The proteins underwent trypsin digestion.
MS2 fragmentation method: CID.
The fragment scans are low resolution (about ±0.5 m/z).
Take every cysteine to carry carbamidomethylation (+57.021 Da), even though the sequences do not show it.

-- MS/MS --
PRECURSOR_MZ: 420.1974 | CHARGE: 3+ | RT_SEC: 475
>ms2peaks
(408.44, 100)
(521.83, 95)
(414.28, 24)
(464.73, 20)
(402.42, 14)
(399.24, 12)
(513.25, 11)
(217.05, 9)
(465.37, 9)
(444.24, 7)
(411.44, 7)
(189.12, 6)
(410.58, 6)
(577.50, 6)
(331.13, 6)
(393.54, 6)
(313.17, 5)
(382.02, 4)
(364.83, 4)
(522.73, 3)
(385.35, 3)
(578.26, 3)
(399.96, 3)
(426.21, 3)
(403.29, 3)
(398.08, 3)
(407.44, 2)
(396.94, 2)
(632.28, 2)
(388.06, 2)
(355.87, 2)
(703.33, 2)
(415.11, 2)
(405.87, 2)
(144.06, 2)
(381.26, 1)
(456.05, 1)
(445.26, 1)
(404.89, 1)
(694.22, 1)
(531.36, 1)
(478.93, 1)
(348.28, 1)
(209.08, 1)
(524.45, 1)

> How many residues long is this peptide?
Number of residues: 11.

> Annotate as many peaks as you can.
364.83: y6++, 408.44: y7++, 464.73: y8++, 521.83: y9++, 217.05: b2, 444.24: b4, 399.24: y7-H2O++, 313.17: b3-H2O, 426.21: b4-H2O, 189.12: a2, 414.28: p-H2O+++, 445.26: b4 M+1

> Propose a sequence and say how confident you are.
DTNLSQNHSSR (near certain, 98%)

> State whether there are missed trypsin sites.
No.